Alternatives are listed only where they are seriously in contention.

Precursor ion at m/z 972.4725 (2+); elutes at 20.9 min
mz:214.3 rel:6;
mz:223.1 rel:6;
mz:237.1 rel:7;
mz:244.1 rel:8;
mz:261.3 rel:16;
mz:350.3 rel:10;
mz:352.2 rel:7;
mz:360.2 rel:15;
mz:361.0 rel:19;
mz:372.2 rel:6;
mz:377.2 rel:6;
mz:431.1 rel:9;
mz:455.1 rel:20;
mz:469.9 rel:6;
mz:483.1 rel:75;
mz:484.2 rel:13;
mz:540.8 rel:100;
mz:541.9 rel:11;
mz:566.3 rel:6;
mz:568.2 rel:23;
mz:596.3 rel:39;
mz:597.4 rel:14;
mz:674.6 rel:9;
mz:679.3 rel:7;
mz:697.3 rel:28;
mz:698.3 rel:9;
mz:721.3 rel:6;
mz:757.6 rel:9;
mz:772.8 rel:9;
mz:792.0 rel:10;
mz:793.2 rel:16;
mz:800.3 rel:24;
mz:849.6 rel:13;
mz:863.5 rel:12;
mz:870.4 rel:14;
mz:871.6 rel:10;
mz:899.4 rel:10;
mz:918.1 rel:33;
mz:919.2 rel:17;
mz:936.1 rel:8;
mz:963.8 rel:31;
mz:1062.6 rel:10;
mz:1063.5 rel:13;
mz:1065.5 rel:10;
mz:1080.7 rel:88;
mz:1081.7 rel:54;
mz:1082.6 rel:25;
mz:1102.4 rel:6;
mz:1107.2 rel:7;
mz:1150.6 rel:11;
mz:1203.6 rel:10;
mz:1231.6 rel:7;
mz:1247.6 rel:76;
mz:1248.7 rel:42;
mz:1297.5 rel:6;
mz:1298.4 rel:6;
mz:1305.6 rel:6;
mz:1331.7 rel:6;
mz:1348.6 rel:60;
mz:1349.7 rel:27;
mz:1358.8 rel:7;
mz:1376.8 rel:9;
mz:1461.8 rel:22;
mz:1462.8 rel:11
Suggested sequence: MDVHITPGTHASEHAVNK (near certain, 99%)
Modifications: none | Chemical formula: C82H130N26O27S | Theoretical neutral mass: 1942.9319 Da | Precursor error: -0.8 ppm | Matched intensity: 46% | Protein: Cytosolic iron-sulfur assembly component 2B (CIAO2B, Q9Y3D0) | Measured neutral mass: 1942.930 Da
Fragment assignments: 1247.6 y12, 483.1 b4, 1348.6 y13, 1248.7 y12 13C, 596.3 b5, 963.8 precursor-H2O++, 697.3 b6 or y6, 1349.7 y13 13C, 568.2 y5, 1461.8 y14, 455.1 a4, 360.2 y3, 597.4 b5 13C, 484.2 b4 13C, 849.6 y16++, 1462.8 y14 13C, 1150.6 y11, 899.4 b17++, 431.1 y4, 757.6 b14++, 244.1 y2-NH3, 1331.7 y13-NH3

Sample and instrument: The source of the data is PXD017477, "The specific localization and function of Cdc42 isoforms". Sample origin: Homo sapiens. Experimental condition: strain: HEK; material: cell lysate; extract: GFP-Trap immunoprecipitation, on-bead trypsin/LysC digest; time: 2 days after transfection. The protease here was trypsin. Fragmentation was carried out by HCD, with Orbitrap Fusion as the instrument. Fragment tolerance: 0.5 m/z.